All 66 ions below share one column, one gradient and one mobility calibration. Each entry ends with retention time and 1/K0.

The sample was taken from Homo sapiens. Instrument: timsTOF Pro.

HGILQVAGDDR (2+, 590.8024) RT 31.9 min; 1/K0 = 0.900
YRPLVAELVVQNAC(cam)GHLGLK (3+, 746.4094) RT 70.9 min; 1/K0 = 1.035
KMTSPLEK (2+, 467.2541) RT 17.5 min; 1/K0 = 0.853
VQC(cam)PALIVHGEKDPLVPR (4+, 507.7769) RT 50.9 min; 1/K0 = 0.832
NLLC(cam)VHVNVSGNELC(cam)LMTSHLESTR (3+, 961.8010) RT 77.1 min; 1/K0 = 1.122
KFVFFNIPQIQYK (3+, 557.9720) RT 79.9 min; 1/K0 = 0.843
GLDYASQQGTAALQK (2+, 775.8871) RT 40.3 min; 1/K0 = 1.038
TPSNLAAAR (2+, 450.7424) RT 19.3 min; 1/K0 = 0.797
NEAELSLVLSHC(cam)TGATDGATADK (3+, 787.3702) RT 55.4 min; 1/K0 = 1.035
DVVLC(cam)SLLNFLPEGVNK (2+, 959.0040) RT 106.0 min; 1/K0 = 1.156
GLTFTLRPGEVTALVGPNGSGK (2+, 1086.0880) RT 74.1 min; 1/K0 = 1.280
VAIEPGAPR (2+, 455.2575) RT 29.6 min; 1/K0 = 0.799
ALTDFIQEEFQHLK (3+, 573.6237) RT 89.4 min; 1/K0 = 0.852
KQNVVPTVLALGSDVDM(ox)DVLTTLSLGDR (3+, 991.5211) RT 104.6 min; 1/K0 = 1.041
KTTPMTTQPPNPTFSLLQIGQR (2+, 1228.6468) RT 71.6 min; 1/K0 = 1.287
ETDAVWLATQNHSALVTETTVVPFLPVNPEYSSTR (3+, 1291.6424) RT 97.4 min; 1/K0 = 1.177
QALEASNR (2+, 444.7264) RT 4.6 min; 1/K0 = 0.780
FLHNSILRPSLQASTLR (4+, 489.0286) RT 51.2 min; 1/K0 = 0.874
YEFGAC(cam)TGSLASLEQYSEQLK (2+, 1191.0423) RT 82.2 min; 1/K0 = 1.302
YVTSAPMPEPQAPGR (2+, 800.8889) RT 44.3 min; 1/K0 = 1.032
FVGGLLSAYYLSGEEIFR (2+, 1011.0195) RT 101.9 min; 1/K0 = 1.199
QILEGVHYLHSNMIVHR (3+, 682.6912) RT 48.0 min; 1/K0 = 0.945
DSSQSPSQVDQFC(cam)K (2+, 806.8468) RT 35.9 min; 1/K0 = 1.006
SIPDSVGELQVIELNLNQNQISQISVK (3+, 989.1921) RT 96.3 min; 1/K0 = 1.062
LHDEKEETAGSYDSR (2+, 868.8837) RT 17.0 min; 1/K0 = 1.065
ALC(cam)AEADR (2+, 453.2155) RT 17.0 min; 1/K0 = 0.802
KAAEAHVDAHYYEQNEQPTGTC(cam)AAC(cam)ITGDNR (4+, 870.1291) RT 38.5 min; 1/K0 = 1.062
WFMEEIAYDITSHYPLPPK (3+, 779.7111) RT 101.2 min; 1/K0 = 1.010
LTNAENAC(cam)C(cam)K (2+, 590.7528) RT 13.0 min; 1/K0 = 0.882
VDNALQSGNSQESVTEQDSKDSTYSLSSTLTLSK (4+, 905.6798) RT 61.7 min; 1/K0 = 1.114
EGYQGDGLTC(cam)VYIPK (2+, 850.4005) RT 60.5 min; 1/K0 = 1.087
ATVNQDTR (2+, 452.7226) RT 1.3 min; 1/K0 = 0.792
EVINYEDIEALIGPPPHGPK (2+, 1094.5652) RT 84.2 min; 1/K0 = 1.253
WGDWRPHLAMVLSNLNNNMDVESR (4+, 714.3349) RT 83.5 min; 1/K0 = 0.903
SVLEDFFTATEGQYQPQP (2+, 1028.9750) RT 96.4 min; 1/K0 = 1.180
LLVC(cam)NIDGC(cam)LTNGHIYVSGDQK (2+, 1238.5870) RT 65.9 min; 1/K0 = 1.307
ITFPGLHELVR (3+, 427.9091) RT 65.0 min; 1/K0 = 0.785
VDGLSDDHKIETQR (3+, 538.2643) RT 25.6 min; 1/K0 = 0.814
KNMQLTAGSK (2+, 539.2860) RT 6.9 min; 1/K0 = 0.847
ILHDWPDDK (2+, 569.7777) RT 33.6 min; 1/K0 = 0.880
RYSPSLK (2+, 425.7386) RT 14.4 min; 1/K0 = 0.798
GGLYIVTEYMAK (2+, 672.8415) RT 70.5 min; 1/K0 = 0.983
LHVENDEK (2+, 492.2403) RT 2.7 min; 1/K0 = 0.835
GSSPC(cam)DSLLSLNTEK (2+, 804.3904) RT 55.0 min; 1/K0 = 1.061
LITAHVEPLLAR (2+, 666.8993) RT 51.9 min; 1/K0 = 1.015
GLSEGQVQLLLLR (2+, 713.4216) RT 77.7 min; 1/K0 = 1.025
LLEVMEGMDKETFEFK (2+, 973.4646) RT 76.7 min; 1/K0 = 1.218
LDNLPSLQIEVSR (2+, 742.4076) RT 72.0 min; 1/K0 = 1.052
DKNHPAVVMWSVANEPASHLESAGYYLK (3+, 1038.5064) RT 70.7 min; 1/K0 = 1.102
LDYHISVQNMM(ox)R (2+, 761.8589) RT 45.3 min; 1/K0 = 1.022
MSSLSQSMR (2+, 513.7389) RT 26.9 min; 1/K0 = 0.857
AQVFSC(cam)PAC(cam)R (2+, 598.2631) RT 31.2 min; 1/K0 = 0.912
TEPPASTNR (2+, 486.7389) RT 6.2 min; 1/K0 = 0.804
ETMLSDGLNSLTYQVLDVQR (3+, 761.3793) RT 94.2 min; 1/K0 = 1.005
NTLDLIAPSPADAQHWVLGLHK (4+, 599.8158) RT 80.9 min; 1/K0 = 0.890
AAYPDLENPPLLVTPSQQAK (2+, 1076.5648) RT 72.9 min; 1/K0 = 1.232
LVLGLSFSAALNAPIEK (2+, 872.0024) RT 91.0 min; 1/K0 = 1.134
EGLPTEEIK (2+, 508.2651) RT 39.2 min; 1/K0 = 0.860
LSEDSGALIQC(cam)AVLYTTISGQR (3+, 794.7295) RT 85.5 min; 1/K0 = 1.037
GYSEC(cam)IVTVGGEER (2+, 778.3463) RT 45.4 min; 1/K0 = 1.005
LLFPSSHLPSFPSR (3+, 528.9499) RT 68.7 min; 1/K0 = 0.822
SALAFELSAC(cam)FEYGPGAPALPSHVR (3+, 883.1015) RT 83.4 min; 1/K0 = 1.050
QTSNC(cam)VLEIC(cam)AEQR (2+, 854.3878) RT 45.8 min; 1/K0 = 1.059
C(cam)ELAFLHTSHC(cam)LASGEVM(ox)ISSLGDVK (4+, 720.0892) RT 71.1 min; 1/K0 = 0.982
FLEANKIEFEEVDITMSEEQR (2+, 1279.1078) RT 75.3 min; 1/K0 = 1.326
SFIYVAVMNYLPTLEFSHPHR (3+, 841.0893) RT 97.8 min; 1/K0 = 1.002